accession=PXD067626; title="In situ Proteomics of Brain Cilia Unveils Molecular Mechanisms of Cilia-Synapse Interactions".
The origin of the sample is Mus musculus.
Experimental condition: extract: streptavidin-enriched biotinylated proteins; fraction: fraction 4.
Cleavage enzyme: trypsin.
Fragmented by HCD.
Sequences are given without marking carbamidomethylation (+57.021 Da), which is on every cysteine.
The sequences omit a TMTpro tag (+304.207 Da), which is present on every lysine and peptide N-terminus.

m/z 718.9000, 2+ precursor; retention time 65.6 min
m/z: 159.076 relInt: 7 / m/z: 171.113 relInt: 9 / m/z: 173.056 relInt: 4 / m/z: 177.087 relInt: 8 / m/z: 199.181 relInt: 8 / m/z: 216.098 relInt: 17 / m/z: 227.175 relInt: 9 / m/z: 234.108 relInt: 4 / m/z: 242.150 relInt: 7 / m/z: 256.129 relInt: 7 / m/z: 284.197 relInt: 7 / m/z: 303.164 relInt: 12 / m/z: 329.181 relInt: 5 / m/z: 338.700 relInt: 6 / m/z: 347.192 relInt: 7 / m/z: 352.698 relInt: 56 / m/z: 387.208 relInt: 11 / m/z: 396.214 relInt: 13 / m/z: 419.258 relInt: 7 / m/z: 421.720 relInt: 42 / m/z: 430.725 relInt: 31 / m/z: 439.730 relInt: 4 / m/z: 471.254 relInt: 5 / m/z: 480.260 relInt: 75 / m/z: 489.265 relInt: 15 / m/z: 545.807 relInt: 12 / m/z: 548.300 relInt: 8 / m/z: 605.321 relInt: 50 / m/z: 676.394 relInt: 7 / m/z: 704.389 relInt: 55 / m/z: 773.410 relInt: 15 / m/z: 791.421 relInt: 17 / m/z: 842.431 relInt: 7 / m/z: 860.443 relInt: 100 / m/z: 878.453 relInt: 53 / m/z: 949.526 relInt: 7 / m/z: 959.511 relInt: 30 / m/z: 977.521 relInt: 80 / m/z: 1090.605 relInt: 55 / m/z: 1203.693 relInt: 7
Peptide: NEGVSSVLLGAS
Assignment confidence: 99%
Theoretical neutral mass: 1435.7843 Da
Matched intensity: 66%
Bonds covered: 10 of 11
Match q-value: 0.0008
Observed mass: 1435.785 Da
Labelled peaks:
m/z: 159.076 relInt: 7 assignment: y2-H2O / m/z: 171.113 relInt: 9 assignment: int LG / m/z: 173.056 relInt: 4 assignment: ? / m/z: 177.087 relInt: 8 assignment: y2 / m/z: 199.181 relInt: 8 assignment: int LL-CO / m/z: 216.098 relInt: 17 assignment: y3-H2O / m/z: 227.175 relInt: 9 assignment: int LL / m/z: 234.108 relInt: 4 assignment: y3 / m/z: 242.150 relInt: 7 assignment: int LGA / m/z: 256.129 relInt: 7 assignment: ? / m/z: 284.197 relInt: 7 assignment: int LLG / m/z: 303.164 relInt: 12 assignment: ? / m/z: 329.181 relInt: 5 assignment: y4-H2O / m/z: 338.700 relInt: 6 assignment: ? / m/z: 347.192 relInt: 7 assignment: y4 / m/z: 352.698 relInt: 56 assignment: ? / m/z: 387.208 relInt: 11 assignment: ? / m/z: 396.214 relInt: 13 assignment: ? / m/z: 419.258 relInt: 7 assignment: b1 / m/z: 421.720 relInt: 42 assignment: ? / m/z: 430.725 relInt: 31 assignment: ? / m/z: 439.730 relInt: 4 assignment: ? / m/z: 471.254 relInt: 5 assignment: ? / m/z: 480.260 relInt: 75 assignment: ? / m/z: 489.265 relInt: 15 assignment: ? / m/z: 545.807 relInt: 12 assignment: ? / m/z: 548.300 relInt: 8 assignment: b2 / m/z: 605.321 relInt: 50 assignment: b3 / m/z: 676.394 relInt: 7 assignment: a4 / m/z: 704.389 relInt: 55 assignment: b4 / m/z: 773.410 relInt: 15 assignment: b5-H2O / m/z: 791.421 relInt: 17 assignment: b5 / m/z: 842.431 relInt: 7 assignment: ? / m/z: 860.443 relInt: 100 assignment: b6-H2O / m/z: 878.453 relInt: 53 assignment: b6 / m/z: 949.526 relInt: 7 assignment: a7 / m/z: 959.511 relInt: 30 assignment: b7-H2O / m/z: 977.521 relInt: 80 assignment: b7 / m/z: 1090.605 relInt: 55 assignment: b8 / m/z: 1203.693 relInt: 7 assignment: b9